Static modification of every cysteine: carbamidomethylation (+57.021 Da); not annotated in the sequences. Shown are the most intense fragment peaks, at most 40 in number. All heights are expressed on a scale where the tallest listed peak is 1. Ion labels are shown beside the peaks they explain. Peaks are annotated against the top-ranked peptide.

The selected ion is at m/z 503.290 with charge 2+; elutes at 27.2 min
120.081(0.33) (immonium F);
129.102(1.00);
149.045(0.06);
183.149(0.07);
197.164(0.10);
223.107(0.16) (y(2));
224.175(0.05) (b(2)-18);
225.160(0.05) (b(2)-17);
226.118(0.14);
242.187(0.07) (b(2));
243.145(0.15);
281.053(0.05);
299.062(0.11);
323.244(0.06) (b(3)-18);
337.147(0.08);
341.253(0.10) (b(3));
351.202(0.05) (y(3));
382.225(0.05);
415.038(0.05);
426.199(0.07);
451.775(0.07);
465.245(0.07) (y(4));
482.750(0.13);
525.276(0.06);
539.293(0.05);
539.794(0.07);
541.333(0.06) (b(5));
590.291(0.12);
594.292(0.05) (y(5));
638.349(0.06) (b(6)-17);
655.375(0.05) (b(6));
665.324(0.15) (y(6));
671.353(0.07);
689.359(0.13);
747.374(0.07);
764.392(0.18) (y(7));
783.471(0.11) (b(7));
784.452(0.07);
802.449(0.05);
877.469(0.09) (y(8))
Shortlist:
1. KLVAENKFG [99%]
Modifications: none
Elemental formula: C46H76N12O13
Matched intensity: 37%
Backbone bonds with an ion: 7 of 8
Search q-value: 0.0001
Taxon: Homo sapiens
Precursor neutral mass: 1004.565 Da
Residues the ladder does not order: F8-G9

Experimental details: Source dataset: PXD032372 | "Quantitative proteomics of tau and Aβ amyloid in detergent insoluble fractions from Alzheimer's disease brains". The sample is from Homo sapiens. Digestion protease: Lys-N. Mass spectrometer: Orbitrap Eclipse. Fragmentation method: HCD.